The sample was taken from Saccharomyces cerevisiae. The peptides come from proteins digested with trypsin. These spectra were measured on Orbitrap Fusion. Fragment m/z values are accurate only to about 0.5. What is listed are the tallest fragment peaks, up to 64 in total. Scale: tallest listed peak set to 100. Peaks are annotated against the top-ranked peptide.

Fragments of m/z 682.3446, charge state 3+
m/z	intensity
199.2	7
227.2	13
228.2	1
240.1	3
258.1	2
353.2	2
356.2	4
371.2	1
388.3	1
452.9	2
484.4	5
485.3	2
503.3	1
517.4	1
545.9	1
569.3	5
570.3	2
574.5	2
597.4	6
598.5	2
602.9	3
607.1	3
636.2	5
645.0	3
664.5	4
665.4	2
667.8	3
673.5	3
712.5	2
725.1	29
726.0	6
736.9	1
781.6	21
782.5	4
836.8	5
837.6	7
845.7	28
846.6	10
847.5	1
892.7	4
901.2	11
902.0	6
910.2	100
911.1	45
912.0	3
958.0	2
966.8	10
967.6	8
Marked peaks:
574.5 → y9^2
725.1 → y11^2
781.6 → y12^2
845.7 → y13^2
910.2 → y14^2
966.8 → y15^2
227.2 → b2
356.2 → b3
484.4 → b4
597.4 → b5
901.2 → y14-H2O^2
199.2 → a2
485.3 → b4 M+1
598.5 → b5 M+1
Candidate peptides:
1) ILEQIDE(+57.02)NWSKEDLQK, 35%
2) ILEQIDENWSKE(+57.02)DLQK, 20%
3) ILEQID(+57.02)ENWSKEDLQK, 10%
Observed mass: 2044.012 Da